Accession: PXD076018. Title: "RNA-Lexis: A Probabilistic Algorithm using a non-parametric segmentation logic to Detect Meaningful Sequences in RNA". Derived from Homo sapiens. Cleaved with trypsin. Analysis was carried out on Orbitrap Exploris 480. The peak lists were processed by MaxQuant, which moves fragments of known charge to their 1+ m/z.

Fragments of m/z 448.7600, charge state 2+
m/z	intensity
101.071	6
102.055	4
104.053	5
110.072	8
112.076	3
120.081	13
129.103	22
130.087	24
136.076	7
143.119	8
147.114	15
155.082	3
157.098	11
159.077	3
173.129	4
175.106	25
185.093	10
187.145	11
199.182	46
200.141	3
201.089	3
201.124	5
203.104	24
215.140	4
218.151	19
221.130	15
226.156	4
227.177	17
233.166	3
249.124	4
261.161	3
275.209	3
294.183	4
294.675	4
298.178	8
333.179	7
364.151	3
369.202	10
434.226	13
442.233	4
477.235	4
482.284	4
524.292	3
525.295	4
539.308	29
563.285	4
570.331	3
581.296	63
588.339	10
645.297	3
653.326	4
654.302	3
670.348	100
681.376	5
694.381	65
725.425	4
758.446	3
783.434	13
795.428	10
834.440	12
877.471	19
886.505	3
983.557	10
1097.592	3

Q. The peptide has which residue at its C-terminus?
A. R, that is, arginine.

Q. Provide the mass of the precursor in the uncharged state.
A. A neutral mass of 895.505 Da follows from (m/z − 1.00728) × 2.

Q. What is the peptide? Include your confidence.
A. LIMGIGHR (confidence 99%)

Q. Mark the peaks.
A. {"y3": 369.202, "y4": 482.284, "y5": 539.308, "y6": 670.348, "y7": 783.434, "b2": 227.177, "y6-17": 653.326, "a2": 199.182, "Imm-M": 104.053, "Imm-H": 110.072}

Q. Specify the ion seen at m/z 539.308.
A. Peak m/z 539.308 -> y5: the last 5 residues (GIGHR), charge 1+.